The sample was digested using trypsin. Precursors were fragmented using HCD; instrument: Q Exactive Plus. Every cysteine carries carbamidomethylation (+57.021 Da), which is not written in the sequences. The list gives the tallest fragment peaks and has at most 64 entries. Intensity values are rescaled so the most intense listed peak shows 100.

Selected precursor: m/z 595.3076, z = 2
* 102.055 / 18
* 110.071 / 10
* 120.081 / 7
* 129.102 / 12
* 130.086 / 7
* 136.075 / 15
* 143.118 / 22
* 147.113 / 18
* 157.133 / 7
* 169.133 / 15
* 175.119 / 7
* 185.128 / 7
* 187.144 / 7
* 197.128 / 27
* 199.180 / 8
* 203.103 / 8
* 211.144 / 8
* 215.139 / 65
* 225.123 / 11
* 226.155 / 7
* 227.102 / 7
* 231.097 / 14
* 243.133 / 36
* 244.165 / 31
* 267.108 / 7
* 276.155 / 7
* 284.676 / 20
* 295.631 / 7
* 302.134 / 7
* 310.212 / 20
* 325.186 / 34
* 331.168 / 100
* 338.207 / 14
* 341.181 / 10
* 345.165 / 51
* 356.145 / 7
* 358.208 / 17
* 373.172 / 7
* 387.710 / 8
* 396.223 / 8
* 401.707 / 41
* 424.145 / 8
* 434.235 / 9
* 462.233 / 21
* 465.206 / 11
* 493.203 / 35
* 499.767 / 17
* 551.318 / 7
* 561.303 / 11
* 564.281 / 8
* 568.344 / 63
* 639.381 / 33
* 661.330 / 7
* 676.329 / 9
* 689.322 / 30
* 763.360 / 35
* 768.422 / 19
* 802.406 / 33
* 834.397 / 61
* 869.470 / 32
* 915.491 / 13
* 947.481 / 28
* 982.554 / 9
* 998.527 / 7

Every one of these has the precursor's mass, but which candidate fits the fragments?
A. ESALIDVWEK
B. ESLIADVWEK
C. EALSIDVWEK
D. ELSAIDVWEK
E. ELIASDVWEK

E, ELIASDVWEK. b and y ions matched: 5 for A, 5 for B, 5 for C, 7 for D and 9 for E.

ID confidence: very high, 99%
Identified fragments:
m/z 147.113: y1+
m/z 276.155: y2+
m/z 462.233: y3+
m/z 561.303: y4+
m/z 676.329: y5+
m/z 763.360: y6+
m/z 834.397: y7+
m/z 947.481: y8+
m/z 243.133: b2+
m/z 129.102: y1-H2O+
m/z 130.086: y1-NH3+
m/z 225.123: b2-H2O+
m/z 338.207: b3-H2O+
m/z 102.055: a1+
m/z 215.139: a2+
m/z 302.134: internal-SDV
m/z 373.172: internal-ASDV